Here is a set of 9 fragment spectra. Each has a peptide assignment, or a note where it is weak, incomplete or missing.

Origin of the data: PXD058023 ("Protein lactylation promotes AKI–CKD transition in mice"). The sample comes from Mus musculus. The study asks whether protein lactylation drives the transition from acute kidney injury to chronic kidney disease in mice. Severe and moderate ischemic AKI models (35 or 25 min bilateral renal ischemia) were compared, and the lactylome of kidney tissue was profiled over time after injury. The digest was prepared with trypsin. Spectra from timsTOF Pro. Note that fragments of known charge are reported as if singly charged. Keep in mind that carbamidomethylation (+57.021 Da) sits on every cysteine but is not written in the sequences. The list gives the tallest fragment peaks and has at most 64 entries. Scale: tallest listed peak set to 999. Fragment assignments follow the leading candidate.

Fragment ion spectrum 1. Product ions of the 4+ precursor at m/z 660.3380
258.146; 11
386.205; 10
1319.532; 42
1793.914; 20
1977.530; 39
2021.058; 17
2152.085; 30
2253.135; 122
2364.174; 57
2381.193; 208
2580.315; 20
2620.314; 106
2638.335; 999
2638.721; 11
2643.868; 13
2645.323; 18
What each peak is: 1793.91 -> y15+, 2021.06 -> y17+ +QV, 2152.09 -> y18+ +M, 2253.14 -> y19+ +T, 2381.19 -> y20+ +Q, 258.15 -> b2+ +GK[Lactyl], 386.21 -> b3+ +Q, 2364.17 -> b20+, 2638.34 -> p+
ID: GK[Lactyl]QTMQVDEHARPQTTLEQLQK, probability 0.40; alternatively none of these, probability 0.60
Observed mass: 2637.323 Da

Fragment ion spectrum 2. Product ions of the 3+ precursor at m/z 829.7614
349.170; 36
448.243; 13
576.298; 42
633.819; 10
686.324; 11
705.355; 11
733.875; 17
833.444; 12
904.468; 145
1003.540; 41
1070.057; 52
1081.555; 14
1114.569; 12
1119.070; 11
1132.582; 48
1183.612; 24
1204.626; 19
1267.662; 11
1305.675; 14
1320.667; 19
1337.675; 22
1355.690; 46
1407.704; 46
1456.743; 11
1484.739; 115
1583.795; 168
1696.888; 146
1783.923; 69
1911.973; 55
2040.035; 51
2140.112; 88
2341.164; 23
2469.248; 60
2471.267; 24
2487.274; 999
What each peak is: 349.17 -> y3+ +SDK, 448.24 -> y4+ +V, 576.30 -> y5+ +Q, 904.47 -> y8+ +ISQ, 1003.54 -> y9+ +V, 1132.58 -> y10+ +E, 833.44 -> y15++, 1119.07 -> y19++, 1183.61 -> b9+, 1355.69 -> b11+ +TA, 1484.74 -> b12+ +E, 1583.80 -> b13+ +V, 1696.89 -> b14+ +I, 1783.92 -> b15+ +S, 1911.97 -> b16+ +Q, 2040.04 -> b17+ +Q, 1070.06 -> b18++ +V, 2341.16 -> b20+ +SD, 1114.57 -> y10-H2O+, 633.82 -> b10-H2O++, 1337.68 -> b11-H2O+, 733.88 -> b12-H2O++, 1456.74 -> a12+, 2487.27 -> p+
ID: HIDDK[GG]VFLTTAEVISQQVSDK, probability 0.85; alternatively none of these, probability 0.15
Matched intensity: 87% | Bonds covered: 12 of 20 | Observed mass: 2486.262 Da | Residues whose order the peaks leave open: H1-I2, D3-V6, F7-T9, T10-A11, S19-D20

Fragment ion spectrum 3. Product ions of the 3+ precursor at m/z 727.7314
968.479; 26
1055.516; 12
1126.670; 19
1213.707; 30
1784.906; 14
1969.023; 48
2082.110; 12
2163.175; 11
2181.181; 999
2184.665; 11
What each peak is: 968.48 -> y8+, 1055.52 -> y9+ +S, 1784.91 -> y14+, 1969.02 -> y16+ +AI, 2082.11 -> y17+ +L, 1126.67 -> b9+, 1213.71 -> b10+ +S, 2181.18 -> p+
ID: VLAIHK[hydroxyisobutyryl]QHLSPVDTAYFR, probability 0.35; alternatively none of these, probability 0.65
Observed mass: 2180.172 Da

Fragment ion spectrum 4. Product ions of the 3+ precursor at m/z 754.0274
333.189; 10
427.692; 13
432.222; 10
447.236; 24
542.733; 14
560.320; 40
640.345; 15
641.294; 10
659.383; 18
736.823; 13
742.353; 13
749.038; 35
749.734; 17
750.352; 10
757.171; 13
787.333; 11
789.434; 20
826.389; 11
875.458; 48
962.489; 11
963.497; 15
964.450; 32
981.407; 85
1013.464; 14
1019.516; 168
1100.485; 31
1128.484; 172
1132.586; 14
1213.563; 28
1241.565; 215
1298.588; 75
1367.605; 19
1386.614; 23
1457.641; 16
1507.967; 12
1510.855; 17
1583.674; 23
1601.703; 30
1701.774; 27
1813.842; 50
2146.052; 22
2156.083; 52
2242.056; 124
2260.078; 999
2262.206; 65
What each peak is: 333.19 -> y2+ +WK, 447.24 -> y3+ +N, 560.32 -> y4+ +I, 659.38 -> y5+ +V, 875.46 -> y7+ +SE, 962.49 -> y8+ +S, 1019.52 -> y9+ +G, 1132.59 -> y10+ +L, 640.35 -> y11++ +F, 981.41 -> b7+, 1128.48 -> b8+ +F, 1241.57 -> b9+ +L, 1298.59 -> b10+ +G, 736.82 -> b12++ +SS, 1601.70 -> b13+ +E, 1813.84 -> b15+ +VI, 964.45 -> b16++ +N, 641.29 -> b10-NH3++, 1367.61 -> b11-H2O+, 1583.67 -> b13-H2O+, 1100.49 -> a8+, 1213.56 -> a9+, 2260.08 -> p+
ID: DPK[hydroxyisobutyryl]HCQEFLGSSEVINWK, probability 0.85; alternatively none of these, probability 0.15
Matched intensity: 79% | Bonds covered: 10 of 17 | Observed mass: 2259.060 Da | Residues whose order the peaks leave open: D1-E7, W17-K18

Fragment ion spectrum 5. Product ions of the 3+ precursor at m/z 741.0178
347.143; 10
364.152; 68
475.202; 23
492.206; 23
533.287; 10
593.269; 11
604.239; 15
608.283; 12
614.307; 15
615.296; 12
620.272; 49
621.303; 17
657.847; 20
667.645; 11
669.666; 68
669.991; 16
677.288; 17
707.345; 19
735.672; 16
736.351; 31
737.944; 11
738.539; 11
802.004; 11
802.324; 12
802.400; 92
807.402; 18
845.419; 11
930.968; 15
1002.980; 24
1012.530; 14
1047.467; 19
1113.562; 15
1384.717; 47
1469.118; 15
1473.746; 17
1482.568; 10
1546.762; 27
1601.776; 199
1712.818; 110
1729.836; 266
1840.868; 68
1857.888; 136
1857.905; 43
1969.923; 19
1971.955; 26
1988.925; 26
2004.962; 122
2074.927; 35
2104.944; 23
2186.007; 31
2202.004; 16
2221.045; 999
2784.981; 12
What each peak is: 1012.53 -> y8+, 1113.56 -> y9+ +T, 1384.72 -> y11+ +AK[Lactyl], 1601.78 -> y13+ +GC, 1729.84 -> y14+ +Q, 1857.89 -> y15+ +Q, 2004.96 -> y16+ +F, 1002.98 -> y16++, 364.15 -> b3+ +TDF, 492.21 -> b4+ +Q, 620.27 -> b5+ +Q, 677.29 -> b6+ +G, 2074.93 -> b17+, 1712.82 -> y14-NH3+, 1840.87 -> y15-NH3+, 2221.05 -> p+
ID: TDFQQGCAK[Lactyl]TLYHSVHEK, probability 0.85; alternatively none of these, probability 0.15
Matched intensity: 74% | Bonds covered: 9 of 17 | Observed mass: 2220.032 Da | Residues whose order the peaks leave open: T1-D2, A8-K9, L11-E17

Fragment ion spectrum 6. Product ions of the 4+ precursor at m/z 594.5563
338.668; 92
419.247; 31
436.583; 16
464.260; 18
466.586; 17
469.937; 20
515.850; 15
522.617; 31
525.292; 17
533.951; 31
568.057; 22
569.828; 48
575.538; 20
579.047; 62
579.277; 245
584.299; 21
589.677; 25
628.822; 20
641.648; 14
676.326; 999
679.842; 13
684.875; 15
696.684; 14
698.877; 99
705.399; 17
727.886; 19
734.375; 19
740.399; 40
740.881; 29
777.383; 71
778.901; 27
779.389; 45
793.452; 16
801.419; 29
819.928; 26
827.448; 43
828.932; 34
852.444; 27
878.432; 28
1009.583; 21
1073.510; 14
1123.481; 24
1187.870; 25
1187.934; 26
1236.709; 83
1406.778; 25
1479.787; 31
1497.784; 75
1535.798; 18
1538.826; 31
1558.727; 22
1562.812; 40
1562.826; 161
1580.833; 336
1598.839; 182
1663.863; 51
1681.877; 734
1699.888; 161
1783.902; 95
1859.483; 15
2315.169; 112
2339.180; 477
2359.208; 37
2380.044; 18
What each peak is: 419.25 -> y3+ +MLR, 579.28 -> y4+ +C, 676.33 -> y5+ +P, 338.67 -> y5++, 777.38 -> y6+ +T, 878.43 -> y7+ +T, 1009.58 -> b8+, 1236.71 -> b10+ +QV, 698.88 -> b11++ +C, 1497.78 -> b12+ +T, 1598.84 -> b13+ +T, 1699.89 -> b14+ +T, 696.68 -> b17+++ +PCM, 734.38 -> b18+++ +L, 1479.79 -> b12-H2O+, 740.40 -> b12-H2O++, 740.88 -> b12-NH3++, 1580.83 -> b13-H2O+, 1681.88 -> b14-H2O+
ID: KPVGK[hydroxyisobutyryl]YHIQVCTTTPCMLR, probability 0.60; alternatively K[hydroxyisobutyryl]PVGKYHIQVCTTTPCMLR, probability 0.30; alternatively none of these, probability 0.10
Observed mass: 2374.196 Da

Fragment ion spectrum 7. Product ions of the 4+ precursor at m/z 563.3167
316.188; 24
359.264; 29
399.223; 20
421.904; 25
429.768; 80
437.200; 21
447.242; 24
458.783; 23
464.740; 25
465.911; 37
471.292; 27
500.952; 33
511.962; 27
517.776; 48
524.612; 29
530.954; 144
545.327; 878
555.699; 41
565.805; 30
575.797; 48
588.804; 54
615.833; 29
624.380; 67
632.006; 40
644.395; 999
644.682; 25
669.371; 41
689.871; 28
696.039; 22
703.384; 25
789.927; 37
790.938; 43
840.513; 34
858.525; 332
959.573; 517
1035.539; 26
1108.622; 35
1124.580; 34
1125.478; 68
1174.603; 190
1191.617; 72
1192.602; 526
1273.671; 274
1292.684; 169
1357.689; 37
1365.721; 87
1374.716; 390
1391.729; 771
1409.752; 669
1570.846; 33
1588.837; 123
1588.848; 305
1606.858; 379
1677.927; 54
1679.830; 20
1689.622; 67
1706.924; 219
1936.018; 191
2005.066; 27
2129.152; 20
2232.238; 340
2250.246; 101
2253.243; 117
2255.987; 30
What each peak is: 359.26 -> y3+ +LVK, 545.33 -> y5+ +GE, 644.40 -> y6+ +V, 858.53 -> y7+ +K[hydroxyisobutyryl], 429.77 -> y7++, 959.57 -> y8+ +T, 517.78 -> b10++, 1192.60 -> b12+ +GT, 1606.86 -> b15+ +VTK[hydroxyisobutyryl], 2005.07 -> b19+, 840.51 -> y7-H2O+, 1174.60 -> b12-H2O+, 1273.67 -> b13-H2O+, 1374.72 -> b14-H2O+, 1588.85 -> b15-H2O+, 2250.25 -> p+, 316.19 -> int(TK[hydroxyisobutyryl]), 399.22 -> int(VGEL)
ID: KPMVLGHEAAGTVTK[hydroxyisobutyryl]VGELVK, probability 0.40; alternatively none of these, probability 0.60
Observed mass: 2249.238 Da

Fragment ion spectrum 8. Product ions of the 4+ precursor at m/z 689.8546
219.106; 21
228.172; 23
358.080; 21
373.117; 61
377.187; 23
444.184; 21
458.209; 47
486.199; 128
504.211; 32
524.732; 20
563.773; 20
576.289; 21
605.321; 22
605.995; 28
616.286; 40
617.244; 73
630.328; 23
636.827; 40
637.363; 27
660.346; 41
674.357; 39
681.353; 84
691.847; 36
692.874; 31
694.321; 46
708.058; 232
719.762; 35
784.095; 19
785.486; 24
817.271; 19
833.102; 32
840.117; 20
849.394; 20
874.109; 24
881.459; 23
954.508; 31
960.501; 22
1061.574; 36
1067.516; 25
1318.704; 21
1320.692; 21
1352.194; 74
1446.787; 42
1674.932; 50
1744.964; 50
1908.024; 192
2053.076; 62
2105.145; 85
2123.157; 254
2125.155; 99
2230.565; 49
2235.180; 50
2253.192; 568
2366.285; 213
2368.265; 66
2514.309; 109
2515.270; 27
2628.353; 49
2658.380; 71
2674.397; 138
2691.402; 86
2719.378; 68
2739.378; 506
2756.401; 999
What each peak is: 785.49 -> y7+, 1318.70 -> y12+, 1446.79 -> y13+ +K, 1744.96 -> y16+ +AQV, 1908.02 -> y17+ +Y, 954.51 -> y17++, 1061.57 -> y18++ +K[hydroxyisobutyryl], 708.06 -> y18+++, 2253.19 -> y19+ +M, 2366.29 -> y20+ +L, 504.21 -> b4+, 849.39 -> b6+ +MK[hydroxyisobutyryl], 2105.15 -> y18-NH3+, 2235.18 -> y19-H2O+, 373.12 -> b3-H2O+, 486.20 -> b4-H2O+, 617.24 -> b5-H2O+, 2756.40 -> p+
ID: ENM[Oxidation]LMK[hydroxyisobutyryl]YAQVKPDGTYVKPLSNK, probability 0.40; alternatively none of these, probability 0.60
Observed mass: 2755.389 Da

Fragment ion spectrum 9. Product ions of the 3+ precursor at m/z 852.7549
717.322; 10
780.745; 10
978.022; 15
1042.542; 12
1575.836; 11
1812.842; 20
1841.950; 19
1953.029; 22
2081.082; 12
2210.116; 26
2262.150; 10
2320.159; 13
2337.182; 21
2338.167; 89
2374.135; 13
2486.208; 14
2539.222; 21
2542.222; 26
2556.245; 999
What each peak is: 1953.03 -> y15+, 2081.08 -> y16+ +Q, 2210.12 -> y17+ +E, 2338.17 -> y18+ +Q, 717.32 -> b6+, 2320.16 -> y18-H2O+, 2556.25 -> p+
ID: AM[Oxidation]QEQLENYDFTKFHSLK[hydroxyisobutyryl]PK, probability 0.20; alternatively AM[Oxidation]QEQLENYDFTK[hydroxyisobutyryl]FHSLKPK, probability 0.15; alternatively none of these, probability 0.65
Observed mass: 2555.243 Da